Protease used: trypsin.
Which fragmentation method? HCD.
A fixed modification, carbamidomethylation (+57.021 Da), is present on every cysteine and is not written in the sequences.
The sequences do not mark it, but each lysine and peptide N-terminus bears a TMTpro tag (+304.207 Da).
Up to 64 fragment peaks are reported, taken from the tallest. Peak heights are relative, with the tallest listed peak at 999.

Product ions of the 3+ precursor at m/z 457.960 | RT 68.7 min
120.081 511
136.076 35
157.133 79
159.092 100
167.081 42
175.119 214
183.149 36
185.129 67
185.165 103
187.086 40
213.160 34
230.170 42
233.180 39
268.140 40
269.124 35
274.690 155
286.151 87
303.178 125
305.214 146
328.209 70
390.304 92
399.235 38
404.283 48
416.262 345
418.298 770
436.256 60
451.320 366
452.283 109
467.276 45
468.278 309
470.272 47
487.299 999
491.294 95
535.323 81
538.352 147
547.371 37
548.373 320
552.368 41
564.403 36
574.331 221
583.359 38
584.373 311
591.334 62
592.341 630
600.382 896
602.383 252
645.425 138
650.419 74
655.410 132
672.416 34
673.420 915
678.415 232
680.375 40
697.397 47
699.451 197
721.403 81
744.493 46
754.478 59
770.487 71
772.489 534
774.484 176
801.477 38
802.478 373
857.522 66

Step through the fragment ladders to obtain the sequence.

Precursor (3+) at m/z 457.960: neutral mass 1370.858 Da.

In the y series, reading runs from the C-terminus and begins at water plus a proton (19.018):
y1 175.119: +156.101 = R
y2 303.178: +128.059 = Q
y3 416.262: +113.084 = L/I
y4 487.299: +71.037 = A
y5 600.382: +113.083 = L/I
y6 699.451: +99.069 = V
y7 770.487: +71.036 = A
y8 857.522: +87.035 = S
Subtract the last y ion from the whole peptide (MH+): 514.34 = possibly L/I + P, after taking off the terminal +304.21 (order not shown)

Take a proton (1.007) as the start and read the b series from the N-terminus:
b1 418.298: +417.291 = L/I with the terminal +304.21
b3 602.383: +184.085 = possibly P + S (order not shown)
b4 673.420: +71.037 = A
b5 772.489: +99.069 = V

Given the precursor mass, the b ion at 418.298 and the y ion at 857.522 break bonds that are 97.05 apart: P

Peptide: LPSAVIALQR | calculated mass: 1370.857 Da. The ladders do not distinguish L from I.

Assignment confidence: 0.99
Ion assignments: internal-IA-CO at 157.133, y1 at 175.119, internal-IA at 185.129, internal-VI-CO at 185.165, internal-VI at 213.160, y2-NH3 at 286.151, y2 at 303.178, tag ion at 305.214, a1 at 390.304, y3-NH3 at 399.235, y3 at 416.262, b1 at 418.298, p-NH3+++ at 452.283, internal-PSAVI at 468.278, y4-NH3 at 470.272, y4 at 487.299, y5-NH3 at 583.359, b3-H2O at 584.373, y5 at 600.382, b3 at 602.383, a4 at 645.425, b4-H2O at 655.410, b4 at 673.420, y6 at 699.451, a5 at 744.493, b5-H2O at 754.478, y7 at 770.487, b5 at 772.489, y8 at 857.522